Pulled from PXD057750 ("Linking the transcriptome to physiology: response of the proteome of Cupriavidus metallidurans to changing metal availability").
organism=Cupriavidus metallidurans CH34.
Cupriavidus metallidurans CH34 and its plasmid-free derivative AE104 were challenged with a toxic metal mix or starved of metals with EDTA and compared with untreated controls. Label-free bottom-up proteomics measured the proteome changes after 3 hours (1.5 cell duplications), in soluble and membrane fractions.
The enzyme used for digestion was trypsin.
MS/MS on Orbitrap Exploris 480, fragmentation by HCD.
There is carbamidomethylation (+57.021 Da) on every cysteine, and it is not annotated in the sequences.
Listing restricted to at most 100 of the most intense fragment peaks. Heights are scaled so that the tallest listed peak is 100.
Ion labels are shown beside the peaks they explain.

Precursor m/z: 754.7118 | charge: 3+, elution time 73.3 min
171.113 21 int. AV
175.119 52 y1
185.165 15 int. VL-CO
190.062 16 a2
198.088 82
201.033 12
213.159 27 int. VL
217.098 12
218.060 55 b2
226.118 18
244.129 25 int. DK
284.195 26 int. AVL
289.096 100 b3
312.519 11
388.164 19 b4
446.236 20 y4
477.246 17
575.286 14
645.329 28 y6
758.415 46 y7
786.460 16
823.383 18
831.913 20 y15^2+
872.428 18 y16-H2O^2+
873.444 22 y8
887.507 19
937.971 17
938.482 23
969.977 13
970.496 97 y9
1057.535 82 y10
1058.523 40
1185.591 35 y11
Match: GCAVLVAYDKQSPDIAQGVDR
Chance of being right: 99%
Molecular formula: C96H156N28O33S; Intensity explained: 70%; Backbone bonds with an ion: 12 of 20; Organism: Cupriavidus metallidurans; Observed mass: 2261.114 Da